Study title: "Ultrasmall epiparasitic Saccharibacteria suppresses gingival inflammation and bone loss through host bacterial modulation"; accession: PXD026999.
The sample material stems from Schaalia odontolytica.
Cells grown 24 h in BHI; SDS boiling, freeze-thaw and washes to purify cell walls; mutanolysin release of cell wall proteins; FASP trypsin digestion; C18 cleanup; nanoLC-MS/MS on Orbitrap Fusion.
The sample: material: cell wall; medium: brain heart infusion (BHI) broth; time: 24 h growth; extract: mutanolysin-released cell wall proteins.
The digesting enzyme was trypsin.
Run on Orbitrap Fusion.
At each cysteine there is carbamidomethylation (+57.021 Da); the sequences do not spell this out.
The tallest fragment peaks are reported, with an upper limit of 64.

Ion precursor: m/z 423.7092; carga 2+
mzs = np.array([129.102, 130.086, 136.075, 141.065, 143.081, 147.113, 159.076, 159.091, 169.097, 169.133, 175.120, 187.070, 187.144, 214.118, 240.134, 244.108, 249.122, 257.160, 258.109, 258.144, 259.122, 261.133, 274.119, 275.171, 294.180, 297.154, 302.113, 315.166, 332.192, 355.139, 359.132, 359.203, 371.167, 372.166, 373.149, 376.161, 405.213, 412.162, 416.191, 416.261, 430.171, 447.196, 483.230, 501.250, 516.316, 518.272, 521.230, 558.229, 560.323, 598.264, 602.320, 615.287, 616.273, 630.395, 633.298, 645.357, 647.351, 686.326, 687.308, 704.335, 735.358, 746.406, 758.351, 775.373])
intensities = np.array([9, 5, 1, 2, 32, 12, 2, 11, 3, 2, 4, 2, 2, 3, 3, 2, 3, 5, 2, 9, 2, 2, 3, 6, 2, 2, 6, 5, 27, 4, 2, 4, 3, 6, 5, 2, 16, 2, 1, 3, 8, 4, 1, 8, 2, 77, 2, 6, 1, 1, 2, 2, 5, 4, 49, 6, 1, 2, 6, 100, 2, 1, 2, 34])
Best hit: AAADWGQK
Assignment confidence: high, 99%
PTMs: none | Chemical formula: C37H55N11O12 | Precursor error: +0.8 ppm | Explained intensity: 82% | Bond coverage: 7 of 7
What each peak is:
m/z 129.102: y1-H2O
m/z 130.086: y1-NH3
m/z 143.081: b2
m/z 147.113: y1
m/z 159.076: internal AD-CO
m/z 159.091: immonium W
m/z 187.070: internal AD
m/z 214.118: b3
m/z 244.108: internal WG
m/z 257.160: y2-H2O
m/z 258.109: internal AAD
m/z 258.144: y2-NH3
m/z 274.119: internal DW-CO
m/z 275.171: y2
m/z 302.113: internal DW
m/z 315.166: y3-NH3
m/z 332.192: y3
m/z 359.132: internal DWG
m/z 372.166: internal WGQ
m/z 373.149: internal ADW
m/z 430.171: internal ADWG
m/z 501.250: y4-NH3
m/z 518.272: y4
m/z 615.287: y5-H2O
m/z 616.273: y5-NH3
m/z 633.298: y5
m/z 686.326: y6-H2O
m/z 687.308: y6-NH3
m/z 704.335: y6
m/z 758.351: y7-NH3
m/z 775.373: y7